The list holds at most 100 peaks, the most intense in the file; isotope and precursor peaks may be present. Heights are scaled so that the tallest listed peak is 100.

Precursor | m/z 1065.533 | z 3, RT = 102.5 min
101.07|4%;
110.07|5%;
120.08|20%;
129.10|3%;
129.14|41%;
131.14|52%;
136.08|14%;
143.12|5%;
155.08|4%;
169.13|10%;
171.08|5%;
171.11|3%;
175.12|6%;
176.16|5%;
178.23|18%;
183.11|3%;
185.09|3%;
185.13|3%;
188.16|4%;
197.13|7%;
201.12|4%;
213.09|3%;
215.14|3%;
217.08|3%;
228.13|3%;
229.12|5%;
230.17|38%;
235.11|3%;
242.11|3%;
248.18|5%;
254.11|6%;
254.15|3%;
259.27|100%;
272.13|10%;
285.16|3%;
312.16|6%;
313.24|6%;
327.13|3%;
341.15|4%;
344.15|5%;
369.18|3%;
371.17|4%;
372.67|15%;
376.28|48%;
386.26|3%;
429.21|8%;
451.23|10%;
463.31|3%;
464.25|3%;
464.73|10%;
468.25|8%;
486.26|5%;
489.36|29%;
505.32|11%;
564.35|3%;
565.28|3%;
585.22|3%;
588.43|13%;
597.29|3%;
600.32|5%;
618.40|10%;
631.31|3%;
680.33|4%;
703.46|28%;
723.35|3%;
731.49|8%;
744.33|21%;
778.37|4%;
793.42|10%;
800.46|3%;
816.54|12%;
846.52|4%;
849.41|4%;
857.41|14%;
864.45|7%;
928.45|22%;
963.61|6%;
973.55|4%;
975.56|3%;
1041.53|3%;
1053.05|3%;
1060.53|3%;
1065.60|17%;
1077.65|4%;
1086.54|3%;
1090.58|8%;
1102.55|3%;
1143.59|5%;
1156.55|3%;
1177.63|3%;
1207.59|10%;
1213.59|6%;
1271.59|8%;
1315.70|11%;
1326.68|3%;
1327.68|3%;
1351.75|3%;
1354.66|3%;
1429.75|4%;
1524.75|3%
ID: (+229.16)-M(+15.99)GYM(+15.99)LALDDFYAINPQDEDLLEK(+229.16), 90%
Molecular formula: C137[13C]8H222N28[15N]2O46S2
Calculated monoisotopic mass: 3193.5605 Da
Backbone bonds with an ion: 15 of 22
Order not fixed by the main ion series: M1-Y3, F10-I13, P15-Q16
Peak annotations: 101.07 is imm(Q) | 120.08 is imm(F) | 129.14 is tag reporter | 131.14 is tag reporter | 136.08 is imm(Y) | 230.17 is intact tag | 341.15 is internal-PQD | 344.15 is internal-LDD | 376.28 is y1 | 505.32 is y2 | 585.22 is internal-PQDED | 597.29 is b3 | 618.40 is y3 | 680.33 is b4-CH4SO | 731.49 is y4 | 744.33 is b4 | 793.42 is b5-CH4SO | 846.52 is y5 | 857.41 is b5 | 864.45 is b6-CH4SO | 928.45 is b6 | 975.56 is y6 | 1041.53 is b7 | 1090.58 is y7 | 1207.59 is b9-CH4SO | 1271.59 is b9 | 1315.70 is y9 | 1354.66 is b10-CH4SO | 1429.75 is y10

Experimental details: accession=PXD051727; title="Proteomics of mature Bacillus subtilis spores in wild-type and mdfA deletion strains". The sample material stems from Bacillus subtilis PY79. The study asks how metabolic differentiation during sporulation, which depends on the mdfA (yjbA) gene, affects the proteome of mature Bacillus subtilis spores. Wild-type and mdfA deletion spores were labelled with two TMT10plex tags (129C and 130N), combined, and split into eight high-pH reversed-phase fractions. Experimental condition: strain: PY79; material: mature spores; extract: high pH reversed-phase peptide fraction; fraction: 3. The digesting enzyme was trypsin. Recorded on Orbitrap Fusion.